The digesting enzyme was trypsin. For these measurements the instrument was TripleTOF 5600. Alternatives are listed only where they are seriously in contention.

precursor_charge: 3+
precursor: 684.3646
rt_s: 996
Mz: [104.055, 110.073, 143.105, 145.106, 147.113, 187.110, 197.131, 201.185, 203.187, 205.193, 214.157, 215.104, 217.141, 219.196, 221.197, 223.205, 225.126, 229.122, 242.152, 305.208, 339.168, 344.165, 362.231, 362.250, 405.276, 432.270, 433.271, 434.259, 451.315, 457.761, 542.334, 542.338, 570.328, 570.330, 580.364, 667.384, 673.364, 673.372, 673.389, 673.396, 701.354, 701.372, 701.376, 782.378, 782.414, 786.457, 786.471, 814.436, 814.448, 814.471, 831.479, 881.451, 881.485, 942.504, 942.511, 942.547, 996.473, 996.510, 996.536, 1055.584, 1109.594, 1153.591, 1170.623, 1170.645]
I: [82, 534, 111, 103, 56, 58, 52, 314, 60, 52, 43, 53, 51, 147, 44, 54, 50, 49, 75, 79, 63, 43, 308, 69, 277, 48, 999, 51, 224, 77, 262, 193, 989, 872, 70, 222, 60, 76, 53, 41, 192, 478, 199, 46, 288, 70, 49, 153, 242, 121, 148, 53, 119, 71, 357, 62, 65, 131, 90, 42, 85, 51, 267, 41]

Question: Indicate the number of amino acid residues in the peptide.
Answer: Residues: 13.

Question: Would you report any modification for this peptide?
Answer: Yes. Present: an iTRAQ 8-plex tag on the N-terminus and an iTRAQ 8-plex tag on K13.

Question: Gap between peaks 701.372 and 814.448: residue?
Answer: The step is 113.076; leucine or isoleucine (L/I) has residue mass 113.084 and matches it.

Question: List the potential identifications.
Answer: [iTRAQ8plex]-GAHMLQIDVDSEK[iTRAQ8plex] [near certain, 99%]

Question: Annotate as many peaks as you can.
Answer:
m/z 451.315: y1
m/z 580.364: y2
m/z 667.384: y3
m/z 782.414: y4
m/z 881.485: y5
m/z 996.510: y6
m/z 1109.594: y7
m/z 362.231: b1
m/z 433.271: b2
m/z 570.330: b3
m/z 701.372: b4
m/z 814.448: b5
m/z 942.511: b6
m/z 1055.584: b7
m/z 1170.623: b8
m/z 1153.591: b8-NH3
m/z 405.276: a2
m/z 542.334: a3
m/z 673.372: a4
m/z 786.457: a5
m/z 215.104: int(DV)
m/z 104.055: immonium M
m/z 110.073: immonium H

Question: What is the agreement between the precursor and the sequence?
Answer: Using the theoretical m/z of 684.3732, one obtains an error of -12.6 ppm.